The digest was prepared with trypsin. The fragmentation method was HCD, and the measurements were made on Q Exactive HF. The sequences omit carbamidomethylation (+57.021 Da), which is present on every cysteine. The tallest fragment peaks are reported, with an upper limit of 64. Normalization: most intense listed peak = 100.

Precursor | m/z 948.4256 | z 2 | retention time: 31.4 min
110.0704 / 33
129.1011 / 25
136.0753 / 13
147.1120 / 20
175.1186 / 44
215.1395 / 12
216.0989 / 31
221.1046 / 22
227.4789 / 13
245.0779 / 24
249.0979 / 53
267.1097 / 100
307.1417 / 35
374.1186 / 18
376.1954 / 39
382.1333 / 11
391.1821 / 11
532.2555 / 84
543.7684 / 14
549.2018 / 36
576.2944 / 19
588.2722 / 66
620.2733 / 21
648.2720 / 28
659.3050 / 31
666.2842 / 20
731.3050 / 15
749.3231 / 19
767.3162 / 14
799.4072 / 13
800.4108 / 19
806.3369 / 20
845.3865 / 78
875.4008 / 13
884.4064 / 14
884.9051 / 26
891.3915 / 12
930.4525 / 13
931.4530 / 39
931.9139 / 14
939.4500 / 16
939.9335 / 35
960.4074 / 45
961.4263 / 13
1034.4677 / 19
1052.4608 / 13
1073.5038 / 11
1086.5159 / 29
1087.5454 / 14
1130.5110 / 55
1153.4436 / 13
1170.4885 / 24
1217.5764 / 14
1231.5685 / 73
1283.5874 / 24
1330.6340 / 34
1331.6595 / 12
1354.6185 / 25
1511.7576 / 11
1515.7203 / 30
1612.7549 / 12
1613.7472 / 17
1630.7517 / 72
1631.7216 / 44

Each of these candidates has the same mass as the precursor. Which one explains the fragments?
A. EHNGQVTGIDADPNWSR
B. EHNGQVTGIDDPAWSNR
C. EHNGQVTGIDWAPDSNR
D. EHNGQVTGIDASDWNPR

C; EHNGQVTGIDWAPDSNR. Matches among the b and y ions: 9 for A, 10 for B, 12 for C and 9 for D.

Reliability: 90%
Peak identities:
| m/z | ion |
|---|---|
| 110.07 | immonium H |
| 175.12 | y1 |
| 249.10 | b2-H2O |
| 267.11 | b2 |
| 376.20 | y3 |
| 549.20 | b5-NH3 |
| 588.27 | y5 |
| 648.27 | b6-NH3 |
| 659.31 | y6 |
| 749.32 | b7-NH3 |
| 806.34 | b8-NH3 |
| 845.39 | y7 |
| 875.40 | y16-NH3²⁺ |
| 939.93 | precursor-NH3²⁺ |
| 960.41 | y8 |
| 1034.47 | b10-NH3 |
| 1073.50 | y9 |
| 1130.51 | y10 |
| 1231.57 | y11 |
| 1330.63 | y12 |
| 1515.72 | y14 |
| 1612.75 | y15-NH3 |
| 1613.75 | y15-NH3+i |